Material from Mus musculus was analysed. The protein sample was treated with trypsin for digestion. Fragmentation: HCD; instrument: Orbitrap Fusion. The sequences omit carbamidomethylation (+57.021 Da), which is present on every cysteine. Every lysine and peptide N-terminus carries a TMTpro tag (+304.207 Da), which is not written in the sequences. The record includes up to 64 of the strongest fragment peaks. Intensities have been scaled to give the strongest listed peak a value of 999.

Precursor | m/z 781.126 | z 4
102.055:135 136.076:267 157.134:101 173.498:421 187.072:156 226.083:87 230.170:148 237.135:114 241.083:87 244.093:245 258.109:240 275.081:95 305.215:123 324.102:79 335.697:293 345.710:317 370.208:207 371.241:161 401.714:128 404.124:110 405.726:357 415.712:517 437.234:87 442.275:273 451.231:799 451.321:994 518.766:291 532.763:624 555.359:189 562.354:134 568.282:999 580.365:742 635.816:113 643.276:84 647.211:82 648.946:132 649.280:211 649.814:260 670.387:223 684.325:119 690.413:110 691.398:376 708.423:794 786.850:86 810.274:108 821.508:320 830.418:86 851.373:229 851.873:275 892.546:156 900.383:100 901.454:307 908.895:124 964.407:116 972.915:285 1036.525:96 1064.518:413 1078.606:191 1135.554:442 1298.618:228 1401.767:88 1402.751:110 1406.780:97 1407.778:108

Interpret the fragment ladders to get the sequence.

Converting the precursor at m/z 781.126 (4+) to neutral mass gives 3120.475 Da.

y ions: C-terminus first, starting mass water plus a proton (19.018):
y1 451.321: +432.303 = K(+304.21)
y2 580.365: +129.044 = E
y3 708.423: +128.058 = Q
y4 821.508: +113.085 = L/I
y5 892.546: +71.038 = A
y(n) 1078.606: +186.060 = maybe W, or A + D, or E + G; order not shown
Step from the final y ion to the whole peptide (MH+): 2042.88 = a stretch that the mass alone does not identify

For the b series, read from the N-terminus and start from a proton (1.007):
b1 442.275: +441.268 = H with the terminal +304.21
b2 555.359: +113.084 = L/I
b3 670.387: +115.028 = D
b4 830.418: +160.031 = C(+57.02)
b5 901.454: +71.036 = A
b6 1064.518: +163.064 = Y
b7 1135.554: +71.036 = A
b8 1298.618: +163.064 = Y

From b 1298.618, y 1078.606 and the neutral mass: 745.27 = a stretch that the mass alone does not identify

So far the sequence reads HLDCAYAY[gap 745.27][gap 186.060]ALQEK, with masses in place of the unread parts. L is written for L/I.

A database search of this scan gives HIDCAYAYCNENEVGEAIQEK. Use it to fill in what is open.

745.27: C[Carbamidomethyl]NENEV, 745.270 by calculation
186.060: GE, 186.064 by calculation
Its calculated mass is 3120.478 Da, and the precursor gives 3120.475.

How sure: 99%
Fragment ions: b7²⁺ at 568.28 | y1 at 451.32 | b5²⁺ at 451.23 | y3 at 708.42 | y2 at 580.37 | b6²⁺ at 532.76 | b4²⁺ at 415.71 | b7 at 1135.55 | b6 at 1064.52 | y3-NH3 at 691.40 | y4 at 821.51 | y3-H2O²⁺ at 345.71 | b5 at 901.45 | b3²⁺ at 335.70 | b13²⁺ at 972.92 | b11²⁺ 13C at 851.87 | b1 at 442.28 | immonium Y at 136.08 | b8²⁺ at 649.81 | int(NE) at 244.09 | int(QE) at 258.11 | b11²⁺ at 851.37 | b8 at 1298.62 | b3 at 670.39 | y7 at 1078.61 | b2 at 555.36 | int(GE) at 187.07 | y5 at 892.55 | immonium E at 102.06 | y2-H2O at 562.35 | cleaved tag at 305.22 | b13-NH3²⁺ at 964.41 | int(CNE) at 404.12 | y10-H2O at 1402.75 | y3-H2O at 690.41 | a6 at 1036.53 | int(CN) at 275.08 | int(NE-H2O) at 226.08 | b10²⁺ at 786.85 | b4 at 830.42 | int(YC) at 324.10